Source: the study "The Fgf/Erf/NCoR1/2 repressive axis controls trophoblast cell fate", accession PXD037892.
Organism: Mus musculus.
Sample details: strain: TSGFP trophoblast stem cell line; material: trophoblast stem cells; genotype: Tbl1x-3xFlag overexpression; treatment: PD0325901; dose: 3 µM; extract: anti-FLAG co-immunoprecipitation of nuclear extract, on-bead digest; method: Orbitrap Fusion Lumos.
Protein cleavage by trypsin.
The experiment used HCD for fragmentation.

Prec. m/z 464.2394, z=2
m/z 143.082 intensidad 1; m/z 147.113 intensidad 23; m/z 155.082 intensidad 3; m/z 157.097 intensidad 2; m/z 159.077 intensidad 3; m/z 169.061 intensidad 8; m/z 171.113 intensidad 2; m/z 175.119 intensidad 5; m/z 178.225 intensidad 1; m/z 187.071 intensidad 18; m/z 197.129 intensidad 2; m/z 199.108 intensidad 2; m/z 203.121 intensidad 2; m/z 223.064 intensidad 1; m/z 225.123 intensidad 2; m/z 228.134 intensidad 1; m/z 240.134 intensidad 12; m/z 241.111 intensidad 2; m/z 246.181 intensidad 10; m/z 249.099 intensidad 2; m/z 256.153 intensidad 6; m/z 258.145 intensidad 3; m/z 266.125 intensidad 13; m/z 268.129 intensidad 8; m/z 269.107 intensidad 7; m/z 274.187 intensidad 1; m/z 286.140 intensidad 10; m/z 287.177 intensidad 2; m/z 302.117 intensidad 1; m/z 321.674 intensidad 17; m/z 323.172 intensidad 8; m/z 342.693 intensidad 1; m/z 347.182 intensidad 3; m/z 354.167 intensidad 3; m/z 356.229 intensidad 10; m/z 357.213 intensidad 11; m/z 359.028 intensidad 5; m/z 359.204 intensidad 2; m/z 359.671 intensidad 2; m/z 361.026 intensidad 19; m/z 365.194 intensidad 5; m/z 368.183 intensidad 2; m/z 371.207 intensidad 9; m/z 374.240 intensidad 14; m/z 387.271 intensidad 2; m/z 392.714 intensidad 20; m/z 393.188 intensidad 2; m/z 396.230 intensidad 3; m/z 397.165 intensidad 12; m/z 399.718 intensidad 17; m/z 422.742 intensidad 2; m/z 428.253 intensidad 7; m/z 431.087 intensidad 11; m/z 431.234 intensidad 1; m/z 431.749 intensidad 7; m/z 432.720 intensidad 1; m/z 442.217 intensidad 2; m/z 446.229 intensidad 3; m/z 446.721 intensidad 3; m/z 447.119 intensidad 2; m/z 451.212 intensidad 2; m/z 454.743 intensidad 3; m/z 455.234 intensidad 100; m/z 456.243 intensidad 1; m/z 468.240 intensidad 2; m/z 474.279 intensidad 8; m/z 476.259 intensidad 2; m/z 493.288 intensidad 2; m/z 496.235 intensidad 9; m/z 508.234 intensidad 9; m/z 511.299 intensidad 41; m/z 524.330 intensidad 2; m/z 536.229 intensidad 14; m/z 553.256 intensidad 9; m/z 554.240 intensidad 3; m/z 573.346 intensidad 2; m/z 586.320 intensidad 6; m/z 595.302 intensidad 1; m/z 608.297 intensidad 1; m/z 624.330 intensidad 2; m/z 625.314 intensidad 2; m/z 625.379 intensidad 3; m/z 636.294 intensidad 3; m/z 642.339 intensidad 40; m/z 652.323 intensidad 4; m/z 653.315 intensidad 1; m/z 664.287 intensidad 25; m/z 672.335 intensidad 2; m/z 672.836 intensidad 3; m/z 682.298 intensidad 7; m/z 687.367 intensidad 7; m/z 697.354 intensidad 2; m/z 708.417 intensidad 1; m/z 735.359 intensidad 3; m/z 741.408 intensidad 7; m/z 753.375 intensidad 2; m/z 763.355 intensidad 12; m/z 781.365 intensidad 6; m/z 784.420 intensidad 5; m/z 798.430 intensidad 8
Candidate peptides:
- EGVMHQVK	99%
Molecular formula: C39H66N12O12S | Monoisotopic mass: 926.4644 Da | Matched intensity: 67% | Bonds covered: 7 of 7 | Protein: E3 ubiquitin-protein ligase TRIP12 (Trip12, G5E870) | Residues: 957-964 | Taxon: Mus musculus | Order not fixed by the main ion series: none
Identified fragments: y1+ 147.113, internal GV 157.097, a2+ 159.077, b2-H2O+ 169.061, b2+ 187.071, internal QV 228.134, internal MH-CO 241.111, y2+ 246.181, y4++ 256.153, a3+ 258.145, internal HQ 266.125, b3-H2O+ 268.129, internal MH 269.107, b3+ 286.140, y5++ 321.674, y3-H2O+ 356.229, y3-NH3+ 357.213, internal HQV 365.194, y6++ 371.207, y3+ 374.240, internal MHQ 397.165, y7++ 399.718, precursor-H2O++ 455.234, y4-H2O+ 493.288, internal VMHQ 496.235, y4+ 511.299, b5-H2O+ 536.229, b5+ 554.240, y5-NH3+ 625.314, y5+ 642.339, b6-H2O+ 664.287, b6+ 682.298, y6+ 741.408, a7+ 753.375, b7-H2O+ 763.355, b7+ 781.365, y7+ 798.430